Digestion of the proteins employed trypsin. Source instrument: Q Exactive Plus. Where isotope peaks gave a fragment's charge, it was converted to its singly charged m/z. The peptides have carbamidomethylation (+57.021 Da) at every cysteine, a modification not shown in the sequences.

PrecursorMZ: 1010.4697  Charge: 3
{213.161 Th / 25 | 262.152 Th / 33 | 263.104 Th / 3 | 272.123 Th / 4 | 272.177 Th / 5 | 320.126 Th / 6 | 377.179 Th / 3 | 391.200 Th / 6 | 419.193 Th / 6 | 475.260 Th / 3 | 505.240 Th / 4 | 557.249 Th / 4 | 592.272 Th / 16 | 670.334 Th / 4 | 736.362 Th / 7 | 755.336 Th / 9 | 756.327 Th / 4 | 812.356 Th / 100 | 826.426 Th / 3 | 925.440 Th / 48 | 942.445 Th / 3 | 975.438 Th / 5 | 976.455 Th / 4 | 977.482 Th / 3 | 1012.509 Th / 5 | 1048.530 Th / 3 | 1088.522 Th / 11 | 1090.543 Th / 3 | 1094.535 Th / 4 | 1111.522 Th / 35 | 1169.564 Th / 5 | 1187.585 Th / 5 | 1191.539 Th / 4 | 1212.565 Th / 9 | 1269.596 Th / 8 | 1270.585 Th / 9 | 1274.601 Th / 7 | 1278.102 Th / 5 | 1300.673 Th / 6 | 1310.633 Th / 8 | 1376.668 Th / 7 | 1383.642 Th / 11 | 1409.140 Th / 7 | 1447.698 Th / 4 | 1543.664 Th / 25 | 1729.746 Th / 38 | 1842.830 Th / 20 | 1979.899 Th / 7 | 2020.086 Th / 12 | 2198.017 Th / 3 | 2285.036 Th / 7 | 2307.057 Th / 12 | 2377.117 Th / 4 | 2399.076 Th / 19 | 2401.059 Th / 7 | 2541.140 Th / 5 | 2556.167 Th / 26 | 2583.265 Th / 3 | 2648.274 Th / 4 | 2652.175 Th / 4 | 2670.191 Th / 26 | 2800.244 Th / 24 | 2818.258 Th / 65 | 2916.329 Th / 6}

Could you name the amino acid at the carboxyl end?
The residue is arginine (R).

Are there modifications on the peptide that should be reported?
No reportable modification.

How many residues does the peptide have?
Residues: 26.

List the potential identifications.
1) IVFDGVNSAFHLWCNGTWIGYSQDSR (very high, 99%)

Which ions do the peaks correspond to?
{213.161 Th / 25 [b2] | 262.152 Th / 33 [y2] | 263.104 Th / 3 [internal FD] | 272.123 Th / 4 [internal DGV] | 272.177 Th / 5 [none] | 320.126 Th / 6 [internal FDG] | 377.179 Th / 3 [y3] | 391.200 Th / 6 [none] | 419.193 Th / 6 [internal VFDG] | 475.260 Th / 3 [b4] | 505.240 Th / 4 [y4] | 557.249 Th / 4 [none] | 592.272 Th / 16 [y5] | 670.334 Th / 4 [none] | 736.362 Th / 7 [none] | 755.336 Th / 9 [y6] | 756.327 Th / 4 [none] | 812.356 Th / 100 [y7] | 826.426 Th / 3 [none] | 925.440 Th / 48 [y8] | 942.445 Th / 3 [none] | 975.438 Th / 5 [none] | 976.455 Th / 4 [none] | 977.482 Th / 3 [none] | 1012.509 Th / 5 [none] | 1048.530 Th / 3 [none] | 1088.522 Th / 11 [none] | 1090.543 Th / 3 [none] | 1094.535 Th / 4 [none] | 1111.522 Th / 35 [y9] | 1169.564 Th / 5 [none] | 1187.585 Th / 5 [b11] | 1191.539 Th / 4 [y20-17^2+] | 1212.565 Th / 9 [y10] | 1269.596 Th / 8 [y11] | 1270.585 Th / 9 [none] | 1274.601 Th / 7 [none] | 1278.102 Th / 5 [none] | 1300.673 Th / 6 [b12] | 1310.633 Th / 8 [none] | 1376.668 Th / 7 [none] | 1383.642 Th / 11 [y12] | 1409.140 Th / 7 [y24^2+] | 1447.698 Th / 4 [none] | 1543.664 Th / 25 [y13] | 1729.746 Th / 38 [y14] | 1842.830 Th / 20 [y15] | 1979.899 Th / 7 [y16] | 2020.086 Th / 12 [none] | 2198.017 Th / 3 [y18] | 2285.036 Th / 7 [y19] | 2307.057 Th / 12 [none] | 2377.117 Th / 4 [none] | 2399.076 Th / 19 [y20] | 2401.059 Th / 7 [none] | 2541.140 Th / 5 [none] | 2556.167 Th / 26 [none] | 2583.265 Th / 3 [none] | 2648.274 Th / 4 [none] | 2652.175 Th / 4 [y23-18] | 2670.191 Th / 26 [y23] | 2800.244 Th / 24 [y24-17] | 2818.258 Th / 65 [none] | 2916.329 Th / 6 [y25]}

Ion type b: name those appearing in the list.
b2, b4, b11 and b12.

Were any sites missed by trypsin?
No missed sites.

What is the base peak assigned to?
The signal at m/z 812.356 corresponds to y7, namely the last 7 residues (GYSQDSR), charge 1+.